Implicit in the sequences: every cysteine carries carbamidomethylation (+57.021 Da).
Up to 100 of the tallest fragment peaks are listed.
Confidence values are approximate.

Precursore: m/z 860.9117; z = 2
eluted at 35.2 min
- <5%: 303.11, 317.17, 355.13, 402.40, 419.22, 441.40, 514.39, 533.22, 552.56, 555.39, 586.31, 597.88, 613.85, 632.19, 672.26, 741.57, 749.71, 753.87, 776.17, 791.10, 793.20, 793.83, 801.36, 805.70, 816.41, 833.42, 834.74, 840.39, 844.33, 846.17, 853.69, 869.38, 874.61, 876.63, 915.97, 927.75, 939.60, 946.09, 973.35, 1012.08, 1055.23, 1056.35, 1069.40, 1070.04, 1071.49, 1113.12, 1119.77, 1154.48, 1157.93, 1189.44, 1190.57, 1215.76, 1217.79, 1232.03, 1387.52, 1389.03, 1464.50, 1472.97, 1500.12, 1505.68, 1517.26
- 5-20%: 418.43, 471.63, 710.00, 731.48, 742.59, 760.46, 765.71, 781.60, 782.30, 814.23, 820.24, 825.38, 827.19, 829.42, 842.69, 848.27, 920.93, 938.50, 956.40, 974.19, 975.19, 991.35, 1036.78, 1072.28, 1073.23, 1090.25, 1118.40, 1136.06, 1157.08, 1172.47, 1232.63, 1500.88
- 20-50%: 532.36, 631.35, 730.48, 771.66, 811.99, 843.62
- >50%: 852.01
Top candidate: none found
Precursor neutral mass: 1719.809 Da

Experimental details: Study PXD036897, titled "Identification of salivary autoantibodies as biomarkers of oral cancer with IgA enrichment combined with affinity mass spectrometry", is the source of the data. The sample derives from Homo sapiens. Conditions of this sample: run type: fraction series; strain: OECM-1 and SCC4 cell lysate (mixed); material: antigens immunoprecipitated with salivary IgA; treatment: pull-down with pooled salivary IgA (peptide M beads); extract: SDS-PAGE in-gel tryptic digest; fraction: gel slice 05. Digestion was done with trypsin. The measurements used LTQ Orbitrap XL as the mass spectrometer and CID for fragmentation. Fragment masses are of low resolution, good to about 0.5 m/z.